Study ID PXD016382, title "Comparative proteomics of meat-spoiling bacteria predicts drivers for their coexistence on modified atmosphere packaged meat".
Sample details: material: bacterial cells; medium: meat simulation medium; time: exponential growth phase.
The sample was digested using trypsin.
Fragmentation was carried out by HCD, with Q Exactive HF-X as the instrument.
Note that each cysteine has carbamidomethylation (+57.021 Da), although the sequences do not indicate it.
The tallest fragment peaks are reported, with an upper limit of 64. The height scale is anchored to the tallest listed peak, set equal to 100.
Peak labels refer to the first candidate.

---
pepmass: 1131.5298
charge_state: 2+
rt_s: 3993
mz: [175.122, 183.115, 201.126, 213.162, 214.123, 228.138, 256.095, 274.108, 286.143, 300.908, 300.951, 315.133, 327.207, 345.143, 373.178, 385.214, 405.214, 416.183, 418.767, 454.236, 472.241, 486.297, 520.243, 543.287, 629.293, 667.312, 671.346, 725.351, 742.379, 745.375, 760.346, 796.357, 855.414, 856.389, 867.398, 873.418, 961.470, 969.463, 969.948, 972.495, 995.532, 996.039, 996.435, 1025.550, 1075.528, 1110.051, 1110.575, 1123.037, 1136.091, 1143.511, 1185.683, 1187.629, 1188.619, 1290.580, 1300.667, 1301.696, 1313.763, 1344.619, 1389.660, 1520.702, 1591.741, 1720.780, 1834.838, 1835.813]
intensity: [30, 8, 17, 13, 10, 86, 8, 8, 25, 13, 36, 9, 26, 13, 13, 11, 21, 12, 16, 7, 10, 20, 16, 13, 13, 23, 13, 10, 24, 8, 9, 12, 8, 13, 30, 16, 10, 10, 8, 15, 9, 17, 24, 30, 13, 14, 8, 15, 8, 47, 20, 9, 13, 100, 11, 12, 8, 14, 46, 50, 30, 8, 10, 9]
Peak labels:
| m/z | ion |
|---|---|
| 1290.580 | y10 |
| 228.138 | b2 |
| 1520.702 | y12 |
| 1143.511 | y9 |
| 1389.660 | y11 |
| 175.122 | y1 |
| 1591.741 | y13 |
| 867.398 | y7 |
| 327.207 | b3 |
| 742.379 | b7 |
| 996.435 | y8 |
| 667.312 | y5 |
| 405.214 | y3 |
| 201.126 | VT internal |
| 520.243 | y4 |
| 873.418 | b8 |
| 1123.037 | prec-NH3++ |
| 972.495 | b9 |
| 671.346 | b6 |
| 345.143 | TDQ internal |
| 856.389 | b8-NH3 |
| 543.287 | b5 |
| 416.183 | TDQA internal |
| 796.357 | y6 |
| 1834.838 | y15 |
| 725.351 | b7-NH3 |
| 214.123 | NV internal |
| 315.133 | DQA internal |
| 183.115 | VT-H2O internal |
| 855.414 | b8-H2O |
Candidate sequences:
1. INVTDQAMVFFEAEFDTER	strong, 90%
Precursor error: +6.2 ppm; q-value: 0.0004; Neutral mass: 2261.045 Da